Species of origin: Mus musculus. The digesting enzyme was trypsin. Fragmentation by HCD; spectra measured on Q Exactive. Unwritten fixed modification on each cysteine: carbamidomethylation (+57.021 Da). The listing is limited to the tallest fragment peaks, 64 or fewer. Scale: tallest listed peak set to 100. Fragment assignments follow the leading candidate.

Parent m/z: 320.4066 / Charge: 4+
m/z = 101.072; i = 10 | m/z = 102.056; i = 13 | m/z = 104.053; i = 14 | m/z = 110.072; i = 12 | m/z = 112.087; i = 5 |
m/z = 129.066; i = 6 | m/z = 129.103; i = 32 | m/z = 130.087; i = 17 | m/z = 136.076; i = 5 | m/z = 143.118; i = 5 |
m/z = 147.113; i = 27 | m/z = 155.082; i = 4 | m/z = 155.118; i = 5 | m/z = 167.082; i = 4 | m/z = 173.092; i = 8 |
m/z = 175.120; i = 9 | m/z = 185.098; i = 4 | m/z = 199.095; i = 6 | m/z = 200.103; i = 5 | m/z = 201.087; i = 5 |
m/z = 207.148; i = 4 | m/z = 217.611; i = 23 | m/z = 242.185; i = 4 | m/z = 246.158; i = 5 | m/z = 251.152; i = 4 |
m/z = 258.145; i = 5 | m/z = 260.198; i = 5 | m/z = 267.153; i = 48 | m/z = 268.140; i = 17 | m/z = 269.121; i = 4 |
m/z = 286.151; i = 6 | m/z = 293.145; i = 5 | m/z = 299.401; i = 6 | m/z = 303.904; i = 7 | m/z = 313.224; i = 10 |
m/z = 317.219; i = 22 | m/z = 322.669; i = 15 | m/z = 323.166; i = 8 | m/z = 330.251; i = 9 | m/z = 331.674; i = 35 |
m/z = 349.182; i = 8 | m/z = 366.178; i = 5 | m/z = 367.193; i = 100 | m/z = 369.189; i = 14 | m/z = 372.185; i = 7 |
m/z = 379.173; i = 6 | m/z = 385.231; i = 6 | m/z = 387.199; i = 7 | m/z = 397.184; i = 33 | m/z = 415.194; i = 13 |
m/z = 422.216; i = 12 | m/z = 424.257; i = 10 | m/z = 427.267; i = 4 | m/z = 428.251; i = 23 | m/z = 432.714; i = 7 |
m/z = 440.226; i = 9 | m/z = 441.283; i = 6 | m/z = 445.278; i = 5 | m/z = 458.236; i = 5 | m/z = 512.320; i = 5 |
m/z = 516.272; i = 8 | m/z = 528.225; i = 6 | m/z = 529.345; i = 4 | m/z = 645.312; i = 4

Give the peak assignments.
m/z 175.120: y1 +R
m/z 246.158: y2 +A
m/z 267.153: y4(2+) +MR
m/z 331.674: y5(2+) +E
m/z 367.193: y6(2+) +A
m/z 432.714: y7(2+) +M
m/z 286.151: b2 +ER
m/z 415.194: b3 +E
m/z 385.231: y3-NH3
m/z 516.272: y4-NH3
m/z 645.312: y5-NH3
m/z 322.669: y5-H2O(2+)
m/z 268.140: b2-H2O
m/z 397.184: b3-H2O
m/z 199.095: b3-H2O(2+)
m/z 528.225: b4-H2O
m/z 102.056: a1
m/z 387.199: a3
m/z 173.092: AE-CO internal
m/z 201.087: AE internal
m/z 104.053: immonium M
m/z 112.087: immonium R-NH3

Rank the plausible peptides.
{"EREMAEMRAR": 0.99}
Probable second peptide in the scan: KIAQAQGLK (3+), giving y1 147.113, b2 242.185, y2 260.198, b3 313.224, y3 317.219, b4 441.283, y4 445.278, b5 512.320